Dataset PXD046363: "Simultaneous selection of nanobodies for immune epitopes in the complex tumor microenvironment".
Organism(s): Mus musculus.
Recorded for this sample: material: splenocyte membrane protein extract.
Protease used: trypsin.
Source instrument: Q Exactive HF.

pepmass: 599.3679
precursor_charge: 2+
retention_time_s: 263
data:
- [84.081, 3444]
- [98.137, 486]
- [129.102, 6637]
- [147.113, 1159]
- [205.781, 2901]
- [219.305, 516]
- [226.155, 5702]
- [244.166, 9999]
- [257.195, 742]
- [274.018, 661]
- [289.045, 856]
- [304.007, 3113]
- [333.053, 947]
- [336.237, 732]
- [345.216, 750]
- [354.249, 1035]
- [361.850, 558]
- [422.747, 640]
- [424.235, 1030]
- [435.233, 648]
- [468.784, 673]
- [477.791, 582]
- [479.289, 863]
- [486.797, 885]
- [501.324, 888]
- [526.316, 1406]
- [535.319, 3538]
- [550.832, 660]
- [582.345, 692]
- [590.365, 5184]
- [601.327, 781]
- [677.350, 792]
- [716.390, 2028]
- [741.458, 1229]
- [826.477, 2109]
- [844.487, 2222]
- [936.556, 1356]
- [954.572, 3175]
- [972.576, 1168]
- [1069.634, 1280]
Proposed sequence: KPKKATGAATPK - 99%
PTMs: none
Molecular formula: C53H96N16O15
Calculated monoisotopic mass: 1196.7241 Da
Matched intensity: 76%
Cleavages seen: 7 of 11
Neutral mass: 1196.721 Da
Marked peaks:
244.166 y(2)
129.102 y(1)-H2O
226.155 b(2)
590.365 prec-H2O²⁺
535.319 y(11)²⁺
84.081 immonium K-NH3
954.572 b(10)
844.487 y(9)
826.477 y(9)-H2O
716.390 y(8)
526.316 b(11)²⁺
936.556 b(10)-H2O
1069.634 y(11)
972.576 y(10)
147.113 y(1)
354.249 b(3)
486.797 y(10)²⁺
345.216 y(3)
257.195 internal KK
336.237 b(3)-H2O
468.784 b(10)-H2O²⁺
422.747 y(9)²⁺
477.791 b(10)²⁺